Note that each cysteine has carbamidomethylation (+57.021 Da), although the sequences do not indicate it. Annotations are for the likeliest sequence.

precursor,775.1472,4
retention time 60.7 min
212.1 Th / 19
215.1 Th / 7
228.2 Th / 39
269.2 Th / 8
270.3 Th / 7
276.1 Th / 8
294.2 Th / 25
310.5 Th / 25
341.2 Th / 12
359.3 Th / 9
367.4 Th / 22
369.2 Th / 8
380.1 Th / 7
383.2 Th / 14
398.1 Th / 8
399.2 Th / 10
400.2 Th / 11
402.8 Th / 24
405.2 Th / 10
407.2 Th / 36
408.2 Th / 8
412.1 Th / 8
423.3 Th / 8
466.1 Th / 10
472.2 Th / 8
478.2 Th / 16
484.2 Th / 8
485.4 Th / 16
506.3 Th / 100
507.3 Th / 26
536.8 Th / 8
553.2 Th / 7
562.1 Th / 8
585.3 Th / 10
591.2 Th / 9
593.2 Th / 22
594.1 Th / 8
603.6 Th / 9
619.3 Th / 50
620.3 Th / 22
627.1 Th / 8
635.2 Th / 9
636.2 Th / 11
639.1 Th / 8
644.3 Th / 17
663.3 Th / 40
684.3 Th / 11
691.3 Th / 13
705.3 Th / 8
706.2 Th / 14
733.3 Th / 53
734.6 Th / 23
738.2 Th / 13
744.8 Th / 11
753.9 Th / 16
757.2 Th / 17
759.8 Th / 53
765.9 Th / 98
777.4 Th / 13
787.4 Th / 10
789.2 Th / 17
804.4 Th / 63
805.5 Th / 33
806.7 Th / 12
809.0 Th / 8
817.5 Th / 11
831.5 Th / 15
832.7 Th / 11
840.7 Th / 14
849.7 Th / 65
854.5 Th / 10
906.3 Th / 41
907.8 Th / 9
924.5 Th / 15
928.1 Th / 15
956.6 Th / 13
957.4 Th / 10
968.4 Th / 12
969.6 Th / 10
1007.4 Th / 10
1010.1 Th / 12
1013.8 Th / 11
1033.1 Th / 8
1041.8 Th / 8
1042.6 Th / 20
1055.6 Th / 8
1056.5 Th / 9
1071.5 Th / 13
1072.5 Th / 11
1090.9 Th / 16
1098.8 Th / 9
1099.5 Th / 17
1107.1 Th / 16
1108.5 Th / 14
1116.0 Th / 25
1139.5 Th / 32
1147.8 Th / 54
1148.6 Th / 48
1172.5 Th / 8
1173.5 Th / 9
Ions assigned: {"y4 or b5": 506.3, "y15++": 849.7, "b8": 804.4, "y21++": 1147.8, "y20+++ or b7": 733.3, "b6": 619.3, "y16++": 906.3, "b4": 407.2, "b8 iso1": 805.5, "b3": 294.2, "b8++": 402.8, "b7++": 367.4, "y5": 593.2, "b6 iso1": 620.3, "y20++": 1099.5, "b13++": 644.3, "y8": 924.5, "y6": 706.2, "y9": 1071.5, "y17++": 956.6, "b8-NH3": 787.4, "b4 iso1": 408.2, "y10": 1172.5, "y5 iso1": 594.1, "b3-H2O": 276.1, "b11-NH3": 1055.6, "y19++": 1041.8}
Candidates:
* HGVIVINAPNGNTISTAEHTFAM[Oxidation]ISSLMR | 95%
Molecular formula: C133H217N39O42S2
Calculated monoisotopic mass: 3096.5485 Da
Precursor mass error: +3.6 ppm
Backbone bonds with an ion: 15 of 28
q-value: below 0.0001
Neutral mass: 3096.560 Da

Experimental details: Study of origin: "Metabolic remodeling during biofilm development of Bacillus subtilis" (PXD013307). The sample originates from Bacillus subtilis subsp. subtilis NCIB 3610 = ATCC 6051 = DSM 10. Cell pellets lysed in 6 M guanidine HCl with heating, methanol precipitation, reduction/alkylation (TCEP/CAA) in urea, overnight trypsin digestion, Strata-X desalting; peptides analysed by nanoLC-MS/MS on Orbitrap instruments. Proteolysis was carried out with trypsin. Fragmentation: HCD. Fragment masses are of low resolution, good to about 0.5 m/z.